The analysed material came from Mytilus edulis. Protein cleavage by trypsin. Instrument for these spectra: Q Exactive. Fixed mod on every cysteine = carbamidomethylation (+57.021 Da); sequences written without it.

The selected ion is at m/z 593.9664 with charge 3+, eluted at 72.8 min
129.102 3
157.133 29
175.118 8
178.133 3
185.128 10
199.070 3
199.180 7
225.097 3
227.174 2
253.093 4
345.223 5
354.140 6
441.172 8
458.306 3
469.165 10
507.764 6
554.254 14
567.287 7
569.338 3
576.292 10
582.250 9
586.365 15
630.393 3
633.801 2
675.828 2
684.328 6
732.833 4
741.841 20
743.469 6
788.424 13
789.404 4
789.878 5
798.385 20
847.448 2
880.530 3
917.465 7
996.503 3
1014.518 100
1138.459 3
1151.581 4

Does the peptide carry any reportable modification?
Negative.

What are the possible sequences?
ALIDTDHPESDQIAVR, firm, 99%

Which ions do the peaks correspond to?
ion	m/z
a2	157.133
y1	175.118
b2	185.128
internal LI-CO	199.180
internal DH-CO	225.097
internal LI	227.174
internal DH	253.093
y3	345.223
internal TDH	354.140
y4	458.306
internal DTDH	469.165
y9++	507.764
y10-H2O++	567.287
y5-NH3	569.338
y10++	576.292
y5	586.365
y11++	633.801
y12++	684.328
y13-H2O++	732.833
y13++	741.841
y7	788.424
y14-NH3++	789.878
y14++	798.385
y8	917.465
y9-H2O	996.503
y9	1014.518
y10	1151.581

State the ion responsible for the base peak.
At m/z 1014.518 the ion is y9, which denotes the last 9 residues (PESDQIAVR), charge 1+.

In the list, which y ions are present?
y1, y3, y4, y5, y7, y8, y9, y10, y11, y12, y13 and y14.

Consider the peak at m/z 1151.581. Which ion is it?
The peak at m/z 1151.581 belongs to y10, i.e. the last 10 residues (HPESDQIAVR), charge 1+.